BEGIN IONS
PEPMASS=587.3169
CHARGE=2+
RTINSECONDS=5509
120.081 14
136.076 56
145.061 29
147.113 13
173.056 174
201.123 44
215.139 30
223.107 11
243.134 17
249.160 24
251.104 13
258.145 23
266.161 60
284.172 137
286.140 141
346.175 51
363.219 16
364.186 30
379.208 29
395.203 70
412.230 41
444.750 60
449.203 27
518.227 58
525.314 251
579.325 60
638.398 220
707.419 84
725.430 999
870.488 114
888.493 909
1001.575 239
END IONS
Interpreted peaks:
147.113 → y1
284.172 → y2
412.230 → y3
525.314 → y4
638.398 → y5
725.430 → y6
363.219 → y6++
888.493 → y7
444.750 → y7++
1001.575 → y8
173.056 → b1
286.140 → b2
449.203 → b3
266.161 → y2-H2O
395.203 → y3-NH3
707.419 → y6-H2O
870.488 → y7-H2O
518.227 → b4-H2O
145.061 → a1
258.145 → a2
201.123 → SI internal
223.107 → YS-CO internal
251.104 → YS internal
346.175 → LYS-H2O internal
364.186 → LYS internal
379.208 → LQH internal
136.076 → imm Y
Putative peptide: [Carbamyl]-ELYSILQHK
Estimated confidence: 90%
Chemical formula: C53H84N14O16; Precursor mass error: +0.2 ppm; Explained intensity: 96%; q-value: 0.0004; Source protein: Glycerol-3-phosphate dehydrogenase [NAD(+)], cytoplasmic (GPD1, P21695); Taxon: Homo sapiens; Measured neutral mass: 1172.619 Da; Stretches of unproven order: none

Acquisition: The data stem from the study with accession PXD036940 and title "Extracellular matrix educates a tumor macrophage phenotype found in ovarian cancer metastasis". Organism(s): Homo sapiens. Experimental condition: clinical group: ovarian cancer metastasis; extract: ECM enrichment, urea solubilization, trypsin digest. The digest was prepared with trypsin. MS used: Q Exactive.